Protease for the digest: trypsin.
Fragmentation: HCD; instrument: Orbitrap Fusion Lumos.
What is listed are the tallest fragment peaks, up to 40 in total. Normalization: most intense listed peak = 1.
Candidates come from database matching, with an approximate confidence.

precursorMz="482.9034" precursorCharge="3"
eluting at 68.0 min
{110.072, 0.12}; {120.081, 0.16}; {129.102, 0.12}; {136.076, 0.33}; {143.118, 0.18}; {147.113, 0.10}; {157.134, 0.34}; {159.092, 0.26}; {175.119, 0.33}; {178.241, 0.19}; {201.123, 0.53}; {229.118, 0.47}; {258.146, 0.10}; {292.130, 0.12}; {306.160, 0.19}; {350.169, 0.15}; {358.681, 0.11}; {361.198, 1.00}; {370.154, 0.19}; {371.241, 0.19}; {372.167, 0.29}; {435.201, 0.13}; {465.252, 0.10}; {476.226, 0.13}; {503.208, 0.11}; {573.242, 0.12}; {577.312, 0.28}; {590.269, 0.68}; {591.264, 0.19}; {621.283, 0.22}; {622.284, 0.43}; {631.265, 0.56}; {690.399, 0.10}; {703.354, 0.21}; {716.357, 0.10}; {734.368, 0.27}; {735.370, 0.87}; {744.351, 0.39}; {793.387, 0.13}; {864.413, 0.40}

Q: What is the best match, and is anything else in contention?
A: AYHMQLLNDWR
Chance of being right: 0.99

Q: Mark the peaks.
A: 110.072 imm H; 136.076 imm Y; 159.092 imm W; 175.119 y1; 361.198 y2; 372.167 b3; 476.226 y3; 503.208 b4; 573.242 y4-NH3; 590.269 y4; 631.265 b5; 703.354 y5; 716.357 a6; 744.351 b6